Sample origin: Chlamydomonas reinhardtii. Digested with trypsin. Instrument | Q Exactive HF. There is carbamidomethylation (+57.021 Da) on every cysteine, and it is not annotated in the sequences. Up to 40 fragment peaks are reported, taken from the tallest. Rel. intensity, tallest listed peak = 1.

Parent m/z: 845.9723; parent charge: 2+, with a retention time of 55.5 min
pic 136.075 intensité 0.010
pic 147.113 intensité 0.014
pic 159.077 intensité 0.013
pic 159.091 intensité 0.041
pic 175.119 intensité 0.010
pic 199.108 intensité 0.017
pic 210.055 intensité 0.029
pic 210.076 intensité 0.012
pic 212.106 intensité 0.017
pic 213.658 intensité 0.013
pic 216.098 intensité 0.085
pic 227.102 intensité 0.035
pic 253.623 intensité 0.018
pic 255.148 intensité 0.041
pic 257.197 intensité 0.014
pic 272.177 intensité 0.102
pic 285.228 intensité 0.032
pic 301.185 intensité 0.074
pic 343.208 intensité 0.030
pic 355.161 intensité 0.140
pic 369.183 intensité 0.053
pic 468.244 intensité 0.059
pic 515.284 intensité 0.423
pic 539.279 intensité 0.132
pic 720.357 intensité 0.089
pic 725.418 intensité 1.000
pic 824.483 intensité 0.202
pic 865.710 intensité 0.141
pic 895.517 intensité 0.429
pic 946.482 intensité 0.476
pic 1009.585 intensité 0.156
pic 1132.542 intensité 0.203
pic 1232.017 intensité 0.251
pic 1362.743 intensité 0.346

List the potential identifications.
SAGIPEQIAVPLPEAAK
Estimated confidence: confident, 99%
Lower-ranked matches: -

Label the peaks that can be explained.
y1 at 147.113, b2 at 159.077, internal-PE-CO at 199.108, b3 at 216.098, internal-PE at 227.102, internal-PEQ at 355.161, internal-IPEQ at 468.244, y5 at 515.284, internal-PEQIA at 539.279, y7 at 725.418, y8 at 824.483, y9 at 895.517, y13 at 1362.743

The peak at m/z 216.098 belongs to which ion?
m/z 216.098: b3, the first 3 residues (SAG), charge 1+.

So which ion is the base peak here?
m/z 725.418 is assigned as y7, that is, the last 7 residues (PLPEAAK), charge 1+.

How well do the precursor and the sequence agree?
Expected m/z 845.9723; deviation -0.1 ppm.